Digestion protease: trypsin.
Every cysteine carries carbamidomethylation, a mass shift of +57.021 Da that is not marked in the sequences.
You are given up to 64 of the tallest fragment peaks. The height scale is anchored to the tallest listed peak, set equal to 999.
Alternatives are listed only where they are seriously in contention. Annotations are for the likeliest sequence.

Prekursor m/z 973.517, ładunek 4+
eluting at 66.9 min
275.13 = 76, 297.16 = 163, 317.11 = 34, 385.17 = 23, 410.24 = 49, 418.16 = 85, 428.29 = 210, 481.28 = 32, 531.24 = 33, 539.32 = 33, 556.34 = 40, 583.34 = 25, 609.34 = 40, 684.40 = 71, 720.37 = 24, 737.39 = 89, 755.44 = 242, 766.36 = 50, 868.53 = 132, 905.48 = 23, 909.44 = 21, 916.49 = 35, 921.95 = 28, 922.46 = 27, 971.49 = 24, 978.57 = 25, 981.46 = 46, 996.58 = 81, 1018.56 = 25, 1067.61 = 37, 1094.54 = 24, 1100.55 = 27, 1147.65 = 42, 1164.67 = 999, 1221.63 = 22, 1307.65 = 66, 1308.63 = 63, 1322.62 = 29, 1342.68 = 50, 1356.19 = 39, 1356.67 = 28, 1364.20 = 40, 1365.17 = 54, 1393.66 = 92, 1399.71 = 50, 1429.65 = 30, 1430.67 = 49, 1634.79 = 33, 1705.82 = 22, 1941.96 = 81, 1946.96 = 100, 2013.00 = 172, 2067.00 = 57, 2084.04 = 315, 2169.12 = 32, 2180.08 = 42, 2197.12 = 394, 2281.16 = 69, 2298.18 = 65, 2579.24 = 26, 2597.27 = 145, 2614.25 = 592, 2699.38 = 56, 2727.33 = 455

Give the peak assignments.
428.29: y4
556.34: y5 +Q
684.40: y6 +Q
755.44: y7 +A
868.53: y8 +I
996.58: y9 +Q
1067.61: y10 +A
1164.67: y11 +P
275.13: b2 +HH
766.36: b6
981.46: b8 +TN
1094.54: b9 +L
1322.62: b11 +NN
1393.66: b12 +A
1634.79: b14 +LQ
1705.82: b15 +A
921.95: b16^2 +H
1941.96: b17 +V
971.49: b17^2
2013.00: b18 +A
2084.04: b19 +A
2197.12: b20 +I
2298.18: b21 +T
2614.25: b24 +SND
1307.65: b24^2
2727.33: b25 +I
1364.20: b25^2
539.32: y5-17
1147.65: y11-17
2169.12: y21-17
385.17: b3-18
2067.00: b19-17
2180.08: b20-17
2281.16: b21-17
2597.27: b24-17
2699.38: a25
297.16: internal PAQ
317.11: internal SND
410.24: internal IPAQ
418.16: internal TSND
481.28: internal PAQIA
609.34: internal PAQIAQ

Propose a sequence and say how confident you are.
1. HHQTYVTNLNNALQAHVAAITSNDIPAQIAQQPAIK: very strong, 99%

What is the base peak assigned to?
mz=1164.67; ion=y11; description=the last 11 residues (PAQIAQQPAIK), charge 1+

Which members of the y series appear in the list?
y4, y5, y6, y7, y8, y9, y10 and y11.